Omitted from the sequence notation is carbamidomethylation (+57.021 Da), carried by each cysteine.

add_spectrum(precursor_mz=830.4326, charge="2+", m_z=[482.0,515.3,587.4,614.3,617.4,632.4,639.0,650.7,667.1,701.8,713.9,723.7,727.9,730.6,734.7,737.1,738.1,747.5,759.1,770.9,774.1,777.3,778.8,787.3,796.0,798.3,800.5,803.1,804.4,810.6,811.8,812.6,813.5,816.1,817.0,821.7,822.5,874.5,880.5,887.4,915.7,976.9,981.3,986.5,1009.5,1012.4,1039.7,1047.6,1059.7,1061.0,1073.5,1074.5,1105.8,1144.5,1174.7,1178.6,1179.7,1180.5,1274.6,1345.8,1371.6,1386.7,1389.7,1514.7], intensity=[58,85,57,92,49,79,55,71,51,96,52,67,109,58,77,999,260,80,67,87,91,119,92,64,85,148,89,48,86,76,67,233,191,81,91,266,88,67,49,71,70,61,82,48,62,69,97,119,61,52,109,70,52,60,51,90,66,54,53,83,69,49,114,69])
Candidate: GEPVVGIEYEAQLQK (low, 55%) / other (low, 45%)
Neutral mass: 1658.851 Da
Ion assignments: 587.4 (y5), 737.1 (y13^2), 821.7 (precursor-H2O^2), 1073.5 (b10), 1074.5 (b10 isotope), 1144.5 (b11), 1178.6 (y10), 1179.7 (y10 isotope)

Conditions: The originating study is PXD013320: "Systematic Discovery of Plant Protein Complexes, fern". This one is from Ceratopteris richardii. The digest was prepared with trypsin. The mass spectrometer used for acquisition was Orbitrap Fusion. Low-resolution MS/MS; allow 0.5 m/z on fragment masses.